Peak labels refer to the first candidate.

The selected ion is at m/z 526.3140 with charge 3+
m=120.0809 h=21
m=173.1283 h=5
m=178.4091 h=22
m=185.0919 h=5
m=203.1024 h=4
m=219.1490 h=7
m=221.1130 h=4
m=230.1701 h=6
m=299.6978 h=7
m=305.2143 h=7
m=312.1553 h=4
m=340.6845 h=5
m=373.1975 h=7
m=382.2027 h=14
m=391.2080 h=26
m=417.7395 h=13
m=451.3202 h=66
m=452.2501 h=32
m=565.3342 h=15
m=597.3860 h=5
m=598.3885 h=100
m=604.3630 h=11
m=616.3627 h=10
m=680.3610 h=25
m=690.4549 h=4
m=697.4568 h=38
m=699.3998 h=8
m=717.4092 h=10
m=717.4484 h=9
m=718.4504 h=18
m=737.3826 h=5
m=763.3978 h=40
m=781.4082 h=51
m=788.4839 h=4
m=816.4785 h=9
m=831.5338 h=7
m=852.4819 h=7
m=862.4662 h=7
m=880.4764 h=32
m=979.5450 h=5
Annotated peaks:
  451.3202 y1 +K[TMTpro]
  598.3885 y2 +F
  299.6978 y2++
  697.4568 y3 +V
  452.2501 b1 +[TMTpro]-M[Oxidation]
  565.3342 b2 +L
  680.3610 b3 +D
  781.4082 b4 +T
  880.4764 b5 +V
  979.5450 b6 +V
  616.3627 b3-CH4SO
  717.4092 b4-CH4SO
  763.3978 b4-H2O
  816.4785 b5-CH4SO
  862.4662 b5-H2O
  852.4819 a5
  120.0809 imm F
  305.2143 intact tag
What it could be:
1. [TMTpro]-M[Oxidation]LDTVVFK[TMTpro] (firm, 99%)
Mods: a TMTpro tag on the N-terminus, oxidation on M1 and a TMTpro tag on K8 | Precursor error: +0.6 ppm | Matched intensity: 72% | Species: Homo sapiens | Precursor neutral mass: 1575.920 Da | Peptide ends: one end was not made by the enzyme | Order not shown by the fragments: none

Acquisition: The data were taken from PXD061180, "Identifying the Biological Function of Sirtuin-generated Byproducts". Derived from Homo sapiens. Sample conditions: strain: HCT116; material: cell lysate; extract: soluble fraction after 48-58 °C heat gradient; multiplexed treatments: water control, O-acetyl-ADP-ribose, ADP-ribose, nicotinamide, NAD, AMP (1 mM each). The enzyme used for digestion was trypsin. Acquisition: HCD on Orbitrap Fusion Lumos.